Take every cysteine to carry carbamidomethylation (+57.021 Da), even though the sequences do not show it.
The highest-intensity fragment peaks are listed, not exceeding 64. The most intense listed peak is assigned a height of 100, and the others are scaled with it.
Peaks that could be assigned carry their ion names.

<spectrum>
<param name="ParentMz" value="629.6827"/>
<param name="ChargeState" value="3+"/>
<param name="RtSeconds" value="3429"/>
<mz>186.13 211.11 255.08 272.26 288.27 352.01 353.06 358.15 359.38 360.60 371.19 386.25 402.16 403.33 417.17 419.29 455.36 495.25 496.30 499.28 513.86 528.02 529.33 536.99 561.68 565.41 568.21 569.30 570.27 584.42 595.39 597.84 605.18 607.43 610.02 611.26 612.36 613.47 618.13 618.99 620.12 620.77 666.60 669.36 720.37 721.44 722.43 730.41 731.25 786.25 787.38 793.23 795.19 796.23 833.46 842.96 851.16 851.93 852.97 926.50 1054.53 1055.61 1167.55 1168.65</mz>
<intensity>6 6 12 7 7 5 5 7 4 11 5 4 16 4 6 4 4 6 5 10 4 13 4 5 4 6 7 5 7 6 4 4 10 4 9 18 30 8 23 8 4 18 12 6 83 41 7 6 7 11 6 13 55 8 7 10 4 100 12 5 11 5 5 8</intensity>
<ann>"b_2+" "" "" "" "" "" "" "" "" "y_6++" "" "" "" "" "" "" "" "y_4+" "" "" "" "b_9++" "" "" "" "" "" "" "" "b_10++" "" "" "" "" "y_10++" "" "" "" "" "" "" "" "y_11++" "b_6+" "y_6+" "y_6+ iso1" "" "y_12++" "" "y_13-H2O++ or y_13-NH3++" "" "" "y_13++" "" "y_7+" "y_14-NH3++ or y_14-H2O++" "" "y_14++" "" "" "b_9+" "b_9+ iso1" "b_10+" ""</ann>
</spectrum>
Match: GQIEQLKQELPQYGKK
Confidence: very strong
Mods: none; Formula: C84H139N23O26; Calculated mass: 1886.0262 Da; Precursor mass error: +0.1 ppm; Protein match: long-chain-alcohol dehydrogenase (HNR31_002379, A0A7W0C0N7); Residues: 17-32; Species: Thermaerobacillus caldiproteolyticus; Stretches of unproven order: G1-Q2, K7-E9, P11-Q12, Y13-K16

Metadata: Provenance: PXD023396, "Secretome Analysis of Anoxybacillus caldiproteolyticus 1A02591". The biological material was derived from Thermaerobacillus caldiproteolyticus. The protease here was trypsin. Acquisition details: instrument LTQ Orbitrap Elite, fragmentation CID. Low-resolution MS/MS; allow 0.5 m/z on fragment masses.